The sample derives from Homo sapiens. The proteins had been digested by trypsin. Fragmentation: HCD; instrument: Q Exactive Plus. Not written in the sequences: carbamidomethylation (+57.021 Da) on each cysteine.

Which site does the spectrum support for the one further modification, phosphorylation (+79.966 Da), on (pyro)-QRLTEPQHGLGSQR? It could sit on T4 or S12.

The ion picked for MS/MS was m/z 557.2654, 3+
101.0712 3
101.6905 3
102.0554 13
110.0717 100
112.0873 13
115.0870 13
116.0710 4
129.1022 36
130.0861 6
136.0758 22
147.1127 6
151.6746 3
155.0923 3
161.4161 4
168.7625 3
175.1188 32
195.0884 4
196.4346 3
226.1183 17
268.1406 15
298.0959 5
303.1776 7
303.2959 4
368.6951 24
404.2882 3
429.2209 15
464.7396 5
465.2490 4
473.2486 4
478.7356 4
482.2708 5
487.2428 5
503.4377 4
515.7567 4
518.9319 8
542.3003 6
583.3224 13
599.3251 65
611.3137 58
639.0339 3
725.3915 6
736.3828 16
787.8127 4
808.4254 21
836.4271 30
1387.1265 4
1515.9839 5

The residue carrying it is S12: (pyro)-QRLTEPQHGLGS(ph)QR. ion(s): b8^2+ at 487.2428, b5 at 611.3137 and b7 at 836.4271 | fits: S12 | does not fit: T4.

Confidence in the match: confident
Peak annotations: 110.0717 imm H, 599.3251 y6-H3PO4, 611.3137 b5, 175.1188 y1, 836.4271 b7, 368.6951 y7-H3PO4^2+, 808.4254 a7, 226.1183 internal PQ, 736.3828 y7-H3PO4, 429.2209 y4-H3PO4, 268.1406 b2, 102.0554 imm E, 583.3224 a5, 112.0873 imm R-NH3, 303.1776 y2, 542.3003 y5-H3PO4, 487.2428 b8^2+, 482.2708 b4, 478.7356 b8-NH3^2+, 195.0884 internal HG, 515.7567 b9^2+, 465.2490 b4-NH3, 101.0712 imm Q